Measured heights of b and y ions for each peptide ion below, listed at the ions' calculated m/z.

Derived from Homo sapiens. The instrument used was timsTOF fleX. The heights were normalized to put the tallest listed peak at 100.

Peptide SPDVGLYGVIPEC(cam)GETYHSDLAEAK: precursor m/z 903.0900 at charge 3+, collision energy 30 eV
300.119 100 b3
399.187 75 b4
732.356 68 b7
733.373 31 y7
740.822 25 y13++
789.378 49 b8
853.870 11 y15++
870.432 66 y8
888.446 24 b9
910.412 95 y16++
988.457 11 y18++
1001.530 72 b10
1069.989 54 y19++
1155.041 62 y21++

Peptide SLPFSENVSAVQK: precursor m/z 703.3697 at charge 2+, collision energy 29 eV
275.171 67 y2
445.245 48 b4
532.309 100 y5
631.377 31 y6
661.319 65 b6
745.420 57 y7
874.463 46 y8
961.463 70 b9
961.495 58 y9
1108.563 37 y10
1205.616 48 y11

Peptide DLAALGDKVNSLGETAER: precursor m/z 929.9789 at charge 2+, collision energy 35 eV
662.310 82 y6
775.394 95 y7
883.488 89 b9
976.469 91 y9
1203.633 84 y11
1375.681 100 y13

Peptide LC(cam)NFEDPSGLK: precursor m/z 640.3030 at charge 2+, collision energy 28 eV
274.122 100 b2
501.303 85 y5
535.233 32 b4
616.330 42 y6
892.441 93 y8
1006.484 49 y9
1020.409 84 b9
1133.493 36 b10
1166.515 52 y10

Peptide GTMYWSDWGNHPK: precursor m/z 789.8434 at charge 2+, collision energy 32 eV
290.117 38 b3
453.180 48 b4
552.289 33 y5
639.260 64 b5
738.368 35 y6
841.319 87 b7
853.395 19 y7
940.427 35 y8
1027.398 35 b8
1126.506 100 y9
1289.570 19 y10
1335.521 6 b11

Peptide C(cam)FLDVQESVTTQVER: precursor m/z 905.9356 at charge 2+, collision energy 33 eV
403.230 42 y3
531.289 15 y4
536.217 51 b4
632.336 38 y5
635.286 35 b5
733.384 59 y6
763.344 100 b6
832.452 39 y7
919.484 33 y8
1048.527 26 y9
1176.585 30 y10

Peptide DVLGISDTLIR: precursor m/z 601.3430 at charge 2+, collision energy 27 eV
385.208 40 b4
498.292 47 b5
617.362 51 y5
704.394 100 y6
817.478 45 y7
874.499 32 y8
987.583 26 y9

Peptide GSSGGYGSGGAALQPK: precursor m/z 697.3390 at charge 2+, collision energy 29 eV
509.199 80 b6
684.404 8 y7
828.457 44 y9
1048.542 100 y11
1150.512 37 b14

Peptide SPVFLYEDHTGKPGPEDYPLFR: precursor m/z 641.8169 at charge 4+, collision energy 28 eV
284.160 76 b3
348.197 59 y5++
405.711 8 y6++
431.229 59 b4
435.271 91 y3
532.324 38 y4
544.313 86 b5
595.796 89 y10++
688.354 69 y12++
695.388 83 y5
738.878 86 y13++
764.875 35 b14++
807.407 65 y14++
810.414 100 y6
836.419 50 b7
877.923 25 b16++
939.457 70 y7
1010.974 43 y17++
1016.968 47 b18++
1036.510 42 y8
1067.516 47 y18++
1190.584 42 y10
1375.700 11 y12

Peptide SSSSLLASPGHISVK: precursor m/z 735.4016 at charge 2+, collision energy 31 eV
333.213 53 y3
349.135 26 b4
446.297 54 y4
462.219 6 b5
575.304 21 b6
583.356 44 y5
640.378 44 y6
646.341 18 b7
733.373 21 b8
737.430 100 y7
824.462 28 y8
895.500 95 y9
1008.584 21 y10
1121.668 61 y11
1137.590 33 b12